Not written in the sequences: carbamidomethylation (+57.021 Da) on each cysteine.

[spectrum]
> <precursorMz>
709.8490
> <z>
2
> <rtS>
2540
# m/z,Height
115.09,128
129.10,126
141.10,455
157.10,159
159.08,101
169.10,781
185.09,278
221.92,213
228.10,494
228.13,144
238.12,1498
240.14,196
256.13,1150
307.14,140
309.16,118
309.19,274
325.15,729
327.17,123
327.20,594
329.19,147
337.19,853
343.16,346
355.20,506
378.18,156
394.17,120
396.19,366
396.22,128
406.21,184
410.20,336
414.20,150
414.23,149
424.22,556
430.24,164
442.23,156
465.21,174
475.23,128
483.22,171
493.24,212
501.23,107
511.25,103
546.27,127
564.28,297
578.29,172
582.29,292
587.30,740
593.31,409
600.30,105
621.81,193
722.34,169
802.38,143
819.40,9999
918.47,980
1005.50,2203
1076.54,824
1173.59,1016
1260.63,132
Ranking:
1. ASSPASVPEYTGPR, 99%
Theoretical neutral mass: 1417.6838 Da; Mass error: -0.2 ppm; Share of listed intensity explained: 82%; Protein match: Calmodulin-regulated spectrin-associated protein 3 (CAMSAP3, Q9P1Y5); Species: Homo sapiens; Order not shown by the fragments: A1-S2, G12-R14
Annotation: PA-CO internal = 141.10 | SP-CO internal = 157.10 | b2 = 159.08 | PA internal = 169.10 | SP internal = 185.09 | b3-H2O = 228.10 | SPA-H2O internal = 238.12 | SPA internal = 256.13 | b4-H2O = 325.15 | y3 = 329.19 | b4 = 343.16 | PASV internal = 355.20 | b5-H2O = 396.19 | y7++ = 410.20 | b5 = 414.20 | y4 = 430.24 | b6-H2O = 483.22 | b6 = 501.23 | y11-H2O++ = 578.29 | b7-H2O = 582.29 | y11++ = 587.30 | y5 = 593.31 | b7 = 600.30 | y12-H2O++ = 621.81 | y6 = 722.34 | y7-NH3 = 802.38 | y7 = 819.40 | y8 = 918.47 | y9 = 1005.50 | y10 = 1076.54 | y11 = 1173.59 | y12 = 1260.63

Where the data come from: The sample comes from Homo sapiens. Conditions of this sample: material: bladder tissue; method: LC-MS/MS, Q Exactive HF. Fragmentation method: HCD.